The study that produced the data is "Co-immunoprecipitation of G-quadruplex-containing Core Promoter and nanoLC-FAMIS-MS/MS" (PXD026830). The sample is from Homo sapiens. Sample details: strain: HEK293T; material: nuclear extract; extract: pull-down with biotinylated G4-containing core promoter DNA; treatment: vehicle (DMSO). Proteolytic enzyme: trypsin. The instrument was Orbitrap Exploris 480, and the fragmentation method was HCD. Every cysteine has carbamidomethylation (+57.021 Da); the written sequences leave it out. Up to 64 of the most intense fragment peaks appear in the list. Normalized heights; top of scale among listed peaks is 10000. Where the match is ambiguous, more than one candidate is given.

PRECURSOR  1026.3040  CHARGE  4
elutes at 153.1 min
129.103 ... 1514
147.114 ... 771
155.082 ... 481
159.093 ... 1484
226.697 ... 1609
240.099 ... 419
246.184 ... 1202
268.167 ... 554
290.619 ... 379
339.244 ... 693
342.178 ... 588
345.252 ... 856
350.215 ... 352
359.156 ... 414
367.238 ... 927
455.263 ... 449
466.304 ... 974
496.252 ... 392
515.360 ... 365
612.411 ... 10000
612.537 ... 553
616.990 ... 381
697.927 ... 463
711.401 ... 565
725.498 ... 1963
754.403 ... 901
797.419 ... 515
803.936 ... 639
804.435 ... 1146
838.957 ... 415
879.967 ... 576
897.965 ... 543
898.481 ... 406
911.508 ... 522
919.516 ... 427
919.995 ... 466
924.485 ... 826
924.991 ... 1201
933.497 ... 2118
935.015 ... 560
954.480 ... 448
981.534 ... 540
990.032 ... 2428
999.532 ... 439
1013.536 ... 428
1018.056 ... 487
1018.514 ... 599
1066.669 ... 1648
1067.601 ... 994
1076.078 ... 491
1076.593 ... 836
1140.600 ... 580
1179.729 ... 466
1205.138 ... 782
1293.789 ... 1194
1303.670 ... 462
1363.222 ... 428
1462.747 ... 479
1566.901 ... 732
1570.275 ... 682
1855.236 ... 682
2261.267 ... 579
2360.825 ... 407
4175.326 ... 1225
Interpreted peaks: 129.103 = y1-H2O, 147.114 = y1, 155.082 = int. PG, 159.093 = imm. W, 246.184 = y2, 268.167 = b3-NH3, 342.178 = int. NLN, 345.252 = y3, 359.156 = int. TEQ, 367.238 = int. PGLV, 455.263 = int. LNNL, 466.304 = int. PGLVV, 496.252 = b6-NH3, 515.360 = y5, 612.411 = y6, 711.401 = b8, 725.498 = y7, 754.403 = b16++, 803.936 = b17++, 804.435 = b17++ isotope, 897.965 = b19++, 924.485 = b20-H2O++, 924.991 = b20-NH3++, 933.497 = b20++, 981.534 = b11-NH3, 990.032 = b21++, 1018.056 = y18-H2O++, 1066.669 = y10, 1076.078 = b23++, 1140.600 = b24++, 1179.729 = y11, 1205.138 = y22++, 1293.789 = y12, 1303.670 = b27-NH3++, 1566.901 = y14
Putative peptide: VKGNGGVVSLSVGHSEVSTAIATEQQSWNLNNLLPGLVVK, strong, 90%
Formula: C180H297N51O58 | Precursor error: +0.3 ppm | Share of listed intensity explained: 71% | Cleavages seen: 19 of 39 | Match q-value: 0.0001 | Source protein: Protein RRP5 homolog (PDCD11, Q14690) | Order not shown by the fragments: V1-V8, S9-E16, A22-T23, S27-W28, N31-L33, G36-L37